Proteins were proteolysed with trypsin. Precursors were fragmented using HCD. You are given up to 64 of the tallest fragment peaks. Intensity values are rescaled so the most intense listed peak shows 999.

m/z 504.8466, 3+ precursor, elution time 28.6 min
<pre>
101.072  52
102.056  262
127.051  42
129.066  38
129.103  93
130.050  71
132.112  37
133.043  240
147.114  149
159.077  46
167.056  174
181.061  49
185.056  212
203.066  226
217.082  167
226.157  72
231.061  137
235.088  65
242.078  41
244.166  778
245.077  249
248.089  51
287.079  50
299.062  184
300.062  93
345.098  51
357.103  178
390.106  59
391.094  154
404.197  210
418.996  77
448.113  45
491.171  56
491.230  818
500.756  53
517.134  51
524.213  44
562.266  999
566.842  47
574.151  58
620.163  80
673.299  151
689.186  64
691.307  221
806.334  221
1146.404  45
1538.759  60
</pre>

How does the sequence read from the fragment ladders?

The precursor sits at m/z 504.8466 with charge 3+, so the neutral mass is 1511.518 Da.

y series, reading in from the C-terminus, initial value water plus a proton (19.018):
y1 147.114: +128.096 = K
y2 244.166: +97.052 = P
y3 404.197: +160.031 = C(+57.02)
y4 491.230: +87.033 = S
y5 562.266: +71.036 = A
y6 691.307: +129.041 = E
y7 806.334: +115.027 = D
Difference between MH+ and the last y ion: 706.19 = residues left unassigned

Beginning at a proton (1.007), read the b ions from the N-terminus:
b2 231.061: +230.054 = possibly D + D
b3 391.094: +160.033 = C(+57.02)
b4 448.113: +57.019 = G
b6 620.163: +172.050 = a mass that would fit D + G

Between the cleavages of b 620.163 and y 806.334, by the precursor mass: 87.04 = S

Together the steps give {230.054}C(+57.02)G{172.050}SDEASC(+57.02)PK, with each open stretch written as its mass.

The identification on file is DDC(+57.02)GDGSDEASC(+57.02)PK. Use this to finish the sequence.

- DD: calculated 230.054, observed 230.054
- DG: calculated 172.048, observed 172.050
Total: 1511.514 Da calculated, 1511.518 Da from the precursor.

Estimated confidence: near certain
Fragment assignments:
  102.056 imm. E
  129.103 y1-H2O
  133.043 imm. C(cam)
  147.114 y1
  159.077 int AS
  203.066 a2
  217.082 int DE-CO
  226.157 y2-H2O
  231.061 b2
  244.166 y2
  245.077 int DE
  390.106 int C(+57.02)GDG
  391.094 b3
  404.197 y3
  448.113 b4
  491.230 y4
  524.213 y10-H2O²⁺
  562.266 y5
  620.163 b6
  673.299 y6-H2O
  689.186 b7-H2O
  691.307 y6
  806.334 y7